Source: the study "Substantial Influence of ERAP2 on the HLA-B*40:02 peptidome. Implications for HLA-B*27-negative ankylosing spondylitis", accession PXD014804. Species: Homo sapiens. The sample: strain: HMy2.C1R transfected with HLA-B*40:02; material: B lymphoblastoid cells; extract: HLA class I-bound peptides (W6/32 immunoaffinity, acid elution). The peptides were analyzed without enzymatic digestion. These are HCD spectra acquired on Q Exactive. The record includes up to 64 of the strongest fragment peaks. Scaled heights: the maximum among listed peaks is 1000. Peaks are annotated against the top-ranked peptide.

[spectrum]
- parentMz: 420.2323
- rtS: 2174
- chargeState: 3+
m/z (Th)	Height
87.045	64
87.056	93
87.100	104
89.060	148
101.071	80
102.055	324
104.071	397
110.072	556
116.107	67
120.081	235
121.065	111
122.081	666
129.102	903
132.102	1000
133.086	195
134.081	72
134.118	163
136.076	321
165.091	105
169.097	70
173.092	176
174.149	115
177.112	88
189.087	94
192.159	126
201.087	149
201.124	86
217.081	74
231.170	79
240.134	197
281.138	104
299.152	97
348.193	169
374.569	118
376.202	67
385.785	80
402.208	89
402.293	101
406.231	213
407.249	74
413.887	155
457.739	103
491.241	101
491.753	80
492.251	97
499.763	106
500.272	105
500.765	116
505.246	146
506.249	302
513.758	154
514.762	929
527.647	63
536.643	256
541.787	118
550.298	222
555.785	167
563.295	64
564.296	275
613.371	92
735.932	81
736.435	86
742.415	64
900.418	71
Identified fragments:
132.102	y1 +L
231.170	y2 +V
457.739	b7(2+)
514.762	b8(2+) +N
564.296	b9(2+) +V
240.134	b2-H2O
121.065	b2-NH3(2+)
506.249	b8-NH3(2+)
555.785	b9-NH3(2+)
87.056	imm(N)
102.055	imm(E)
110.072	imm(H)
136.076	imm(Y)
Call: KEKVHEYNVL (very likely)
Precursor mass error: +2.6 ppm; Explained intensity: 37%; Bonds covered: 3 of 9; From protein: Alpha-2-macroglobulin receptor-associated protein (LRPAP1, P30533); Position in protein: 180-189; Stretches of unproven order: K1-Y7